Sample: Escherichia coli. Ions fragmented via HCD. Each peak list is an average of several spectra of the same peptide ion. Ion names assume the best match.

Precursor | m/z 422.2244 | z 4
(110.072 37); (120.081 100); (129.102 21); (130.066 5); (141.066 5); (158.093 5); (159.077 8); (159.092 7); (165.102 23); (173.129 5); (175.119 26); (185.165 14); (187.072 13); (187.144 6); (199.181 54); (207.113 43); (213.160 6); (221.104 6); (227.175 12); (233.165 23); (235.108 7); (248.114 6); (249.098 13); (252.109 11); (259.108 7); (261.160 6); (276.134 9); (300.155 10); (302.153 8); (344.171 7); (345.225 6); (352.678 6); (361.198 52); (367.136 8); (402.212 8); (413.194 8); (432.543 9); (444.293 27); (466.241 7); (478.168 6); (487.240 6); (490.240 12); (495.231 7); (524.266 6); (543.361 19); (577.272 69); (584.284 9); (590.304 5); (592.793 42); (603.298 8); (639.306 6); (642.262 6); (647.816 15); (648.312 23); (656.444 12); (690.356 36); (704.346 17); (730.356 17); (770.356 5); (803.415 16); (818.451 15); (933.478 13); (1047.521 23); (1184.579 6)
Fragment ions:
  110.072 H immonium
  120.081 F immonium
  158.093 y_1-NH3
  159.092 W immonium
  175.119 y_1
  199.181 a_2
  227.175 b_2
  233.165 int IF-CO
  252.109 int HN
  261.160 int IF
  276.134 int FQ
  344.171 y_2-NH3
  361.198 y_2
  367.136 int HND
  413.194 int FQH
  487.240 y_11+++
  490.240 y_3
  495.231 int HNDK
  524.266 y_8++
  577.272 y_4
  584.284 y_9-NH3++
  592.793 y_9++
  647.816 y_10-H2O++
  648.312 y_10-NH3++
  690.356 y_5
  730.356 y_11++
  818.451 y_6
  933.478 y_7
  1047.521 y_8
  1184.579 y_9
Leading candidate: IIFQHNDKLSEWR
Assignment confidence: 99%
Calculated mass: 1684.8685 Da; Share of listed intensity explained: 64%; Backbone bonds with an ion: 10 of 12